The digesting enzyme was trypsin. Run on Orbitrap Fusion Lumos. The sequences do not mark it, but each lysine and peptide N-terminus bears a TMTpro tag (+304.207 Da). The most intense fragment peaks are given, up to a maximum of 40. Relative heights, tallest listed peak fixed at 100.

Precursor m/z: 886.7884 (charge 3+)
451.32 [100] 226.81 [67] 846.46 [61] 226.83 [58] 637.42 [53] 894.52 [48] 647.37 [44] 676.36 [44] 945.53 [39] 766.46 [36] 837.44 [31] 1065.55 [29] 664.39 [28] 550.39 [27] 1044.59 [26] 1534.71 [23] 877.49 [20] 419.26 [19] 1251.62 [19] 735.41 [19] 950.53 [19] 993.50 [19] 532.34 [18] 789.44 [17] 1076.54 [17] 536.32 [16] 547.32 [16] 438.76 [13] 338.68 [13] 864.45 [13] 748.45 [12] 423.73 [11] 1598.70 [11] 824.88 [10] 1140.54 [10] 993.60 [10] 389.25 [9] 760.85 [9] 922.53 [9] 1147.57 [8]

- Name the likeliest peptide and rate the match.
  1. NIDW(kyn)LDGEGNDQVQESVK, probability 90%

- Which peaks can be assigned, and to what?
  m/z 451.32: y1
m/z 550.39: y2
m/z 637.42: y3
m/z 766.46: y4
m/z 894.52: y5
m/z 419.26: b1
m/z 532.34: b2
m/z 647.37: b3
m/z 837.44: b4
m/z 950.53: b5
m/z 1065.55: b6
m/z 1251.62: b8
m/z 748.45: y4-H2O
m/z 877.49: y5-NH3
m/z 438.76: y5-H2O²⁺
m/z 922.53: a5

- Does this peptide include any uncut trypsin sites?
  There are none.